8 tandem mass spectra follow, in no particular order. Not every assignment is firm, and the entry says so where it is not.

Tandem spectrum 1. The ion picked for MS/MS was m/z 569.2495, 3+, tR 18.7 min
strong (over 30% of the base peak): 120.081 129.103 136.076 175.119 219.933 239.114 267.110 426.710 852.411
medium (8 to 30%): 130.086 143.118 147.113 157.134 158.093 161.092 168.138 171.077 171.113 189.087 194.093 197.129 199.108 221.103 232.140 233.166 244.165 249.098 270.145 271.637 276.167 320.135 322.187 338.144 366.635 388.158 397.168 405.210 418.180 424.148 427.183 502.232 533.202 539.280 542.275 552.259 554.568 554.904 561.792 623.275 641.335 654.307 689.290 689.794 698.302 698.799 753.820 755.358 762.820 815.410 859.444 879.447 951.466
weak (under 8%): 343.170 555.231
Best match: HEALENDFAVHETR, carrying a potassium ion in place of a proton (+37.956 Da) at an undetermined site
Confidence in the match: probable
Fragment ions:
  120.081 imm. F
  158.093 y1-NH3
  175.119 y1
  239.114 a2
  249.098 b2-H2O
  267.110 b2
  271.637 y4 2+
  276.167 y2
  320.135 b3-H2O
  338.144 b3
  405.210 y3
  424.148 b7 2+
  533.202 b9 2+
  542.275 y4
  555.231 y9-NH3 2+
  641.335 y5
  859.444 y7

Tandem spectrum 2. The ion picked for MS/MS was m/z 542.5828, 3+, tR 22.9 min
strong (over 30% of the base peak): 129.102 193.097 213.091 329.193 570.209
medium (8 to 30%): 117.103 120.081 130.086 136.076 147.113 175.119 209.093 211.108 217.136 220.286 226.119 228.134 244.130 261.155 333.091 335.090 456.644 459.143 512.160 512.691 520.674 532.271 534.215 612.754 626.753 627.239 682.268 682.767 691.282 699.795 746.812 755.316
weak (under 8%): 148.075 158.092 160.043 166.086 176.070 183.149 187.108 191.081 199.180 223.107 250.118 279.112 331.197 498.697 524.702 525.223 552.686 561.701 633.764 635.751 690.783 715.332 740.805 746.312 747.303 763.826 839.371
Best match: VQNVC(cam)AQGEDILNK + a potassium ion in place of a proton (+37.956 Da) (site open)
Confidence in the match: uncertain
Fragment ions:
  129.102 y1-H2O
  130.086 y1-NH3
  147.113 y1
  211.108 b2-NH3
  228.134 b2
  244.130 y2-NH3
  261.155 y2
  755.316 y13-NH3 2+

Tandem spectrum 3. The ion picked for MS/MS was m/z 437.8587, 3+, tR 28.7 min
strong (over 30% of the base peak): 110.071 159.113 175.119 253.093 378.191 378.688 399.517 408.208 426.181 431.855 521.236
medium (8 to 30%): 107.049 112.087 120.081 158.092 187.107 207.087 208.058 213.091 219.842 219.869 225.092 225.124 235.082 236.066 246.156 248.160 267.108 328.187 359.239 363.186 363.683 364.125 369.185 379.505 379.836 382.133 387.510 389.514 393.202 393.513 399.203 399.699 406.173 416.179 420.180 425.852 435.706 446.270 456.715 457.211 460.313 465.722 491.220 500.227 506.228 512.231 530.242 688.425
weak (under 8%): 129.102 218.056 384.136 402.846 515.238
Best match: DHEDFLASLAR with a calcium ion in place of two protons (+37.947 Da) (unlocalised)
Confidence in the match: probable
Fragment ions:
  110.071 imm. H
  112.087 imm. R-NH3
  120.081 imm. F
  158.092 y1-NH3
  175.119 y1
  235.082 b2-H2O
  246.156 y2
  253.093 b2
  359.239 y3
  364.125 b3-H2O
  382.133 b3
  399.517 y10 3+
  431.855 prec-H2O 3+
  446.270 y4
  456.715 y8-H2O 2+
  457.211 y8-NH3 2+
  465.722 y8 2+
  521.236 y9-H2O 2+
  530.242 y9 2+

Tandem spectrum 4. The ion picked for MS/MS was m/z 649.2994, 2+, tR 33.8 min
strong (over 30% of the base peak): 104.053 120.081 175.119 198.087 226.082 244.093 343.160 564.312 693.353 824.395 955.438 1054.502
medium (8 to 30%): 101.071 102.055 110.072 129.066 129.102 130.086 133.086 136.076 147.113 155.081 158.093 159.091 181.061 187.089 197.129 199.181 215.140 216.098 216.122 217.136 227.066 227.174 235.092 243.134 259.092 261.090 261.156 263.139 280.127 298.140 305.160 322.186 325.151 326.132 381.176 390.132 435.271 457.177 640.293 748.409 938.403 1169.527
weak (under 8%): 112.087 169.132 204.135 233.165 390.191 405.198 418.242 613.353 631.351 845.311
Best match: QDVMMEEIFR
Confidence in the match: secure
Explained intensity: 70% | Bond coverage: 9 of 9 | Peptide ends: one end was not made by the enzyme
Fragment ions:
  101.071 a1
  102.055 imm. E
  104.053 imm. M
  112.087 imm. R-NH3
  120.081 imm. F
  158.093 y1-NH3
  175.119 y1
  215.140 int. EI-CO
  216.098 a2
  226.082 b2-H2O
  227.066 b2-NH3
  243.134 int. EI
  244.093 b2
  259.092 int. EE
  261.090 int. ME
  305.160 y2-NH3
  322.186 y2
  325.151 b3-H2O
  326.132 b3-NH3
  343.160 b3
  390.132 int. MEE
  418.242 y3-NH3
  435.271 y3
  457.177 b4-NH3
  564.312 y4
  640.293 prec-H2O 2+
  693.353 y5
  824.395 y6
  845.311 b7-H2O
  938.403 y7-NH3
  955.438 y7
  1054.502 y8
  1169.527 y9

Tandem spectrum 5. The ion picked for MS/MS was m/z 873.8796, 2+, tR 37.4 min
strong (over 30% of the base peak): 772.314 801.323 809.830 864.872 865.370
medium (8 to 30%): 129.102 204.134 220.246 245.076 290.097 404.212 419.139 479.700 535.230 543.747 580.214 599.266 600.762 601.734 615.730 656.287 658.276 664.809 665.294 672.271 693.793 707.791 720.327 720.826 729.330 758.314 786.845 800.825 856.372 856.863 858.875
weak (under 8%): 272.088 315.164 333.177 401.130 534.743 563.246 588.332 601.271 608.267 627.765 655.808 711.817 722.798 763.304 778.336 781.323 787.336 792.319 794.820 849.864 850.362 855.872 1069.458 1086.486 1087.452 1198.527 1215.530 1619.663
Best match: no confident match

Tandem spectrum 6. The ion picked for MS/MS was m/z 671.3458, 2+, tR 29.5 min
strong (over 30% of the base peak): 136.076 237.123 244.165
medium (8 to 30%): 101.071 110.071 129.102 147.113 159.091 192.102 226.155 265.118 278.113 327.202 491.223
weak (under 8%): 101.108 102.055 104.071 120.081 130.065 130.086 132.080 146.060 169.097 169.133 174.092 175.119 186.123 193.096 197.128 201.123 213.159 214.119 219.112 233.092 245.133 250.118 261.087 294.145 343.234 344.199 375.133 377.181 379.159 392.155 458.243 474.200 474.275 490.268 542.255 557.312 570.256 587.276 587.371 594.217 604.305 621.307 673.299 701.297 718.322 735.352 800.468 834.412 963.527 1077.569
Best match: TYNYNVLMVPK
Confidence in the match: secure
Explained intensity: 73% | Bond coverage: 7 of 10
Fragment ions:
  101.108 imm. K
  129.102 y1-H2O
  130.086 y1-NH3
  136.076 imm. Y
  147.113 y1
  169.133 int. VP-CO
  186.123 int. NV-CO
  197.128 int. VP
  213.159 int. VL
  214.119 int. NV
  226.155 y2-H2O
  237.123 a2
  244.165 y2
  245.133 int. LM
  250.118 int. YN-CO
  265.118 b2
  278.113 int. YN
  327.202 int. NVL
  343.234 y3
  344.199 int. VLM
  377.181 int. YNV
  379.159 b3
  392.155 int. NYN
  458.243 int. NVLM
  474.275 y4
  490.268 int. YNVL
  491.223 int. NYNV
  800.468 y7
  963.527 y8
  1077.569 y9

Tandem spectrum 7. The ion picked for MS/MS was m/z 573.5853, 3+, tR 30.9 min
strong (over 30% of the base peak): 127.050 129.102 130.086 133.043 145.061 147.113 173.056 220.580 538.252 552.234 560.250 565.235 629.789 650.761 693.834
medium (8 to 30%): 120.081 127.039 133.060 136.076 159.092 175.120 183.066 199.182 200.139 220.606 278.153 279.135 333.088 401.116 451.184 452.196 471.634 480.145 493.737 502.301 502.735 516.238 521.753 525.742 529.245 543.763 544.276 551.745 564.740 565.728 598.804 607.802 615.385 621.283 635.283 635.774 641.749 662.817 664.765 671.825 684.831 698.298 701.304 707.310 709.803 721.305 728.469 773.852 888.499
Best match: unknown

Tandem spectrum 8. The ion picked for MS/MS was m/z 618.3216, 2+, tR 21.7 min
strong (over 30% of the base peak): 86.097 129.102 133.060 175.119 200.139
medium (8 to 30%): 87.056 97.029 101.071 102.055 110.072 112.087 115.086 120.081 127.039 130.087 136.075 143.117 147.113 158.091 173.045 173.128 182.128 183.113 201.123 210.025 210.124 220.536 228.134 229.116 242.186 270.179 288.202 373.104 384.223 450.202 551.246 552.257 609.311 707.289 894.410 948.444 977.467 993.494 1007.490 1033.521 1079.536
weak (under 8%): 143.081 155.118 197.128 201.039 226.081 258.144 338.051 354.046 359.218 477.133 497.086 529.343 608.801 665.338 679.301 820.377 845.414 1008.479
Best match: AAVGQEEIQLR plus a sodium ion in place of a proton (+21.982 Da), site not determined
Confidence in the match: probable
Fragment ions:
  86.097 imm. L/I
  101.071 imm. Q
  102.055 imm. E
  112.087 imm. R-NH3
  115.086 a2
  143.081 b2
  158.091 y1-NH3
  175.119 y1
  228.134 int. AVG
  288.202 y2
  529.343 y4
  609.311 prec-H2O 2+
  679.301 a7
  707.289 b7
  820.377 b8
  948.444 b9
  977.467 y8-NH3

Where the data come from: Enzyme: trypsin. Setup: Q Exactive HF, HCD.